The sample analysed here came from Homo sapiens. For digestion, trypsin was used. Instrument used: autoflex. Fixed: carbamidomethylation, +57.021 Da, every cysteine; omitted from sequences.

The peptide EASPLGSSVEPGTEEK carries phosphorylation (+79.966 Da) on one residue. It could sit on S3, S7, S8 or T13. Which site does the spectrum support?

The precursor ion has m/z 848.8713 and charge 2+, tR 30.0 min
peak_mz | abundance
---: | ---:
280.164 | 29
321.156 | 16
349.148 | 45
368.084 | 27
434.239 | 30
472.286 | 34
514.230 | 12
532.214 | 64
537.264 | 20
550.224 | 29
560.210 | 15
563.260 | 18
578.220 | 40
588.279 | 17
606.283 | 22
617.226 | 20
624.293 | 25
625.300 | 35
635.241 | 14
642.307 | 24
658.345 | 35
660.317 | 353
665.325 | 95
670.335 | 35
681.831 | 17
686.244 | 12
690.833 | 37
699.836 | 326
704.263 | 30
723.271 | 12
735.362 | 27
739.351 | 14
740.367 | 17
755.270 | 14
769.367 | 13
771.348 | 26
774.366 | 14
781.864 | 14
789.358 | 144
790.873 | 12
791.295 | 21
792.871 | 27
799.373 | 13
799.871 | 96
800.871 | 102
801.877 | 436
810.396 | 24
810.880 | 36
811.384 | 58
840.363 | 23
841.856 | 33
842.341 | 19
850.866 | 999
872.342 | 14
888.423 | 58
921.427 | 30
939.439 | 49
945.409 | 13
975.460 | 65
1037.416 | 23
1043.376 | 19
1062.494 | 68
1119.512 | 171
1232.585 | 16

S3 fits y13++ at 665.325, y10 at 1062.494 and y11 at 1119.512; the alternative, S7, fails to. The modification must be on S3, not on S8, to fit y13++ at 665.325, y10 at 1062.494 and y11 at 1119.512. Checked against y6 at 660.317, y7 at 789.358 and y11 at 1119.512: S3 fits, no fit for T13. It is on S3, making the peptide EAS[+79.9663]PLGSSVEPGTEEK.

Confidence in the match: 99%
Marked peaks:
ion	m/z
y5	563.26
y6	660.32
y7	789.36
y8	888.42
y9	975.46
y10	1062.49
y11	1119.51
y12	1232.59
y13++	665.33
b3	368.08
b5	578.22
b6	635.24
b10	1037.42
y6-H2O	642.31
y7-H2O	771.35
y14-H3PO4++	699.84
y15-H3PO4++	735.36
b5-H2O	560.21
b6-H3PO4	537.26
b6-H2O	617.23
b7-H3PO4	624.29
b7-H2O	704.26
b8-H2O	791.30
b9-H3PO4	810.40
b10-H3PO4	939.44
a5	550.22
p-H3PO4++	799.87